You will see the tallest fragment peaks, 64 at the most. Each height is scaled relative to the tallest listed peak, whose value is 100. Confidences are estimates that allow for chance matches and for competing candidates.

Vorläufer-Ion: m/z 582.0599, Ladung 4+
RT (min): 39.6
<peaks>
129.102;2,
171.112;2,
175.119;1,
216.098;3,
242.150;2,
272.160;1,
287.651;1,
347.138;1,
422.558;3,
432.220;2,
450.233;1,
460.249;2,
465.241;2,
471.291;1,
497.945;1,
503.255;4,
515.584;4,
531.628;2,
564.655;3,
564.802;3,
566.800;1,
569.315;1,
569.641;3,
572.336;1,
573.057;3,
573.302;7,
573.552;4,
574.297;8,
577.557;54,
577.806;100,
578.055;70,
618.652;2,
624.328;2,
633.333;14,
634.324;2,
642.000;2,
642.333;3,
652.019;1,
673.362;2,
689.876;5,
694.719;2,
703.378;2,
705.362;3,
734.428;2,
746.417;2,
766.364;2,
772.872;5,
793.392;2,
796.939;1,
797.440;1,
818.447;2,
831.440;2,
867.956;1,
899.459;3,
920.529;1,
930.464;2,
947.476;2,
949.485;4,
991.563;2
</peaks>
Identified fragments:
175.119: y1
432.220: y3
503.255: y4
574.297: y5
287.651: y5^2
673.362: y6
899.459: y8
450.233: y8^2
564.802: y10^2
633.333: y11^2
422.558: y11^3
689.876: y12^2
460.249: y12^3
746.417: y13^2
497.945: y13^3
796.939: y14^2
531.628: y14^3
564.655: y15^3
652.019: y17^3
694.719: y18^3
947.476: b8
624.328: y11-18^2
930.464: b8-17
465.241: b8-18^2
867.956: b15-17^2
216.098: a2
577.557: prec-18^4
577.806: prec-17^4
171.112: int. VA
242.150: int. VAA
578.055: prec-17^4 iso1
797.440: y14^2 iso1
Sequence: QDKFDVTLLHTKPEVAAQER
Probability: 0.99
Alternatives: none in contention
Elemental formula: C102H165N29O33
Bond coverage: 14 of 19
Organism: Homo sapiens
Measured neutral mass: 2324.210 Da
Residues whose order the peaks leave open: Q1-D2, F4-D5, T11-K12, P13-E14, Q18-E19

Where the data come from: Organism: Homo sapiens. How were the ions fragmented? By HCD.